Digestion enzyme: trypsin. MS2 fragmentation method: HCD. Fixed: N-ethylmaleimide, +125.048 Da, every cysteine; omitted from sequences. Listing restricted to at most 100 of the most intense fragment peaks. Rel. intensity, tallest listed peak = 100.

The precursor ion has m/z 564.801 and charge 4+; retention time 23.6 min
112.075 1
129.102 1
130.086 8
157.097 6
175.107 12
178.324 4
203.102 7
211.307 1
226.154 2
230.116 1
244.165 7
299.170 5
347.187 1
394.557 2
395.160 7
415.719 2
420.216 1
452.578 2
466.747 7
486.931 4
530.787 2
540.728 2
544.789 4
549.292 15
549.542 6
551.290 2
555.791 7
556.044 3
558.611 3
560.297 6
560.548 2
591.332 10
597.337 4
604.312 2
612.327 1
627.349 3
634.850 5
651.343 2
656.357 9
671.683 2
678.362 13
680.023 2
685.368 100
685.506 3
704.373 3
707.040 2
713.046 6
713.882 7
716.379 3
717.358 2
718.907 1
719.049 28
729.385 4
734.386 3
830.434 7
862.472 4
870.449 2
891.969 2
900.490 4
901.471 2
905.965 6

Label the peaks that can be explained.
129.102 -> y1-H2O+; 130.086 -> y1-NH3+; 175.107 -> a2+; 203.102 -> b2+; 226.154 -> y2-H2O+; 244.165 -> y2+; 299.170 -> y6++; 394.557 -> y11+++; 415.719 -> b8++; 452.578 -> y13+++; 560.297 -> parent-H2O++++; 560.548 -> parent-NH3++++; 591.332 -> y11++; 597.337 -> y6+; 627.349 -> y18+++; 634.850 -> y12++; 656.357 -> y19+++; 671.683 -> b20+++; 678.362 -> y13++; 685.368 -> y20+++; 704.373 -> b14-H2O++; 713.882 -> y14++; 717.358 -> b7+; 719.049 -> y21+++; 734.386 -> y7+; 830.434 -> b8+; 862.472 -> y17++; 870.449 -> b17-NH3++; 901.471 -> b9+

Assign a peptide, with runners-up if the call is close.
TTSSRPSLASSPPRPHPGQAPK (prob. 99%)